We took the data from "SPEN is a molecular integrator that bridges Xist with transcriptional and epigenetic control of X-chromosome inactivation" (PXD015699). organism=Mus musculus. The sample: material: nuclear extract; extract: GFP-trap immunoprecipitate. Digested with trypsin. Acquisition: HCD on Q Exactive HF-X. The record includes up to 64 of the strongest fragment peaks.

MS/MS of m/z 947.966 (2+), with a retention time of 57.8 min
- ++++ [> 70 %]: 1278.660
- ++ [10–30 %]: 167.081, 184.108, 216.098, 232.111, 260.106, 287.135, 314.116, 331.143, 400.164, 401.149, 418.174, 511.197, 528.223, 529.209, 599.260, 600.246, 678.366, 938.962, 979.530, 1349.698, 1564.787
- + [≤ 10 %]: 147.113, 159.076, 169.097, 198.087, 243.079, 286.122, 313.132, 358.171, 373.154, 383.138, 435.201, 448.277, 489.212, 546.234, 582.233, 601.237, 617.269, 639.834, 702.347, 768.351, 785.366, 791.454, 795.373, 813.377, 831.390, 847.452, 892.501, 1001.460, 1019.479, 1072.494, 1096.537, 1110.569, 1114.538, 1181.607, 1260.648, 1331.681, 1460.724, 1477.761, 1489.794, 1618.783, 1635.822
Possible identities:
#1 QMASQAPAMSTLTESTLK (99%)
PTMs: none | Formula: C78H135N21O29S2 | Monoisotopic mass: 1893.9176 Da | Bonds covered: 13 of 17 | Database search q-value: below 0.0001 | Protein match: Nuclear pore complex protein Nup214 (Nup214, Q80U93) | Protein positions: 1106-1123 | Protein's organism: Mus musculus | Precursor neutral mass: 1893.917 Da | Residues whose order the peaks leave open: Q1-M2, T13-E14, S15-L17
Explained peaks: {"147.113": "y1", "159.076": "internal-AS", "169.097": "internal-AP", "198.087": "internal-SQ-H2O", "216.098": "internal-SQ", "232.111": "a2", "243.079": "b2-NH3", "260.106": "b2", "287.135": "internal-ASQ", "313.132": "b3-H2O", "314.116": "b3-NH3", "331.143": "b3", "358.171": "internal-ASQA", "400.164": "b4-H2O", "401.149": "b4-NH3", "418.174": "b4", "448.277": "y4", "528.223": "b5-H2O", "529.209": "b5-NH3", "546.234": "b5", "599.260": "b6-H2O", "600.246": "b6-NH3", "617.269": "b6", "639.834": "y12++", "678.366": "y6", "785.366": "b8", "791.454": "y7", "892.501": "y8", "938.962": "prec-H2O++", "979.530": "y9", "1110.569": "y10", "1181.607": "y11", "1260.648": "y12-H2O", "1278.660": "y12", "1331.681": "y13-H2O", "1349.698": "y13", "1460.724": "y14-NH3", "1477.761": "y14", "1564.787": "y15", "1635.822": "y16"}